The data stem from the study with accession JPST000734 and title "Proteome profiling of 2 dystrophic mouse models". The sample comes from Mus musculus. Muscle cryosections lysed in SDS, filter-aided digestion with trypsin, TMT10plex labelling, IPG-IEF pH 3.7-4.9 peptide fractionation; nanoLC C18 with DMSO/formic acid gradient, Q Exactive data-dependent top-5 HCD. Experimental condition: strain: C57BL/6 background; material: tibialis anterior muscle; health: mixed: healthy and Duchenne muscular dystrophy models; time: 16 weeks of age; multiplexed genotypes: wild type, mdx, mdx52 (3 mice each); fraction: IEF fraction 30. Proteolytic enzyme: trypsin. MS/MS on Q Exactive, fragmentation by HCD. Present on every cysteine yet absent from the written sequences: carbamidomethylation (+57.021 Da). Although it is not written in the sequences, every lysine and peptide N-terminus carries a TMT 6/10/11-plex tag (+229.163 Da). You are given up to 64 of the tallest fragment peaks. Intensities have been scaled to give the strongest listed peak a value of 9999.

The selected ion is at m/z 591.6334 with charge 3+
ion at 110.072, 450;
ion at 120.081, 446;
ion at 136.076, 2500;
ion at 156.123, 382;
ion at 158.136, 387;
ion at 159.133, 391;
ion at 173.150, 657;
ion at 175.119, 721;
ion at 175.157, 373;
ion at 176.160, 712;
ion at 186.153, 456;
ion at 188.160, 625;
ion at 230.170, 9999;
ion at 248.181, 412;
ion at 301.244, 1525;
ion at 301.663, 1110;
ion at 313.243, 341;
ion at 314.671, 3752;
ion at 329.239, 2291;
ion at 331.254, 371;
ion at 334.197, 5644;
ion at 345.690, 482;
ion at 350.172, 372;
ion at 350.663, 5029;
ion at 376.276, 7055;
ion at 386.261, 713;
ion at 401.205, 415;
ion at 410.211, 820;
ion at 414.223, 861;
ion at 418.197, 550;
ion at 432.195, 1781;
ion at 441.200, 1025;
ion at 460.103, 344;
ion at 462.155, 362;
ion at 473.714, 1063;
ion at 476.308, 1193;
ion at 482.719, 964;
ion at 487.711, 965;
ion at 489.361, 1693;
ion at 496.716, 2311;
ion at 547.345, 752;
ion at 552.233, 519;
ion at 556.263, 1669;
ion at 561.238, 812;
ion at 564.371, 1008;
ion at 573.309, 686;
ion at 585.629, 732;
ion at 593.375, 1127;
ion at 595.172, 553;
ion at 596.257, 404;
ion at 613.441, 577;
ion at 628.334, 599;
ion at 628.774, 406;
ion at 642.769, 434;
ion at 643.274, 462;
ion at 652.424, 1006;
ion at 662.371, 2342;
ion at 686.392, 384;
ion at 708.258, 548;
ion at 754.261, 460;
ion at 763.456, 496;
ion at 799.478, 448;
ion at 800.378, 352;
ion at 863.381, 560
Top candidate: not identified
Measured neutral mass: 1771.878 Da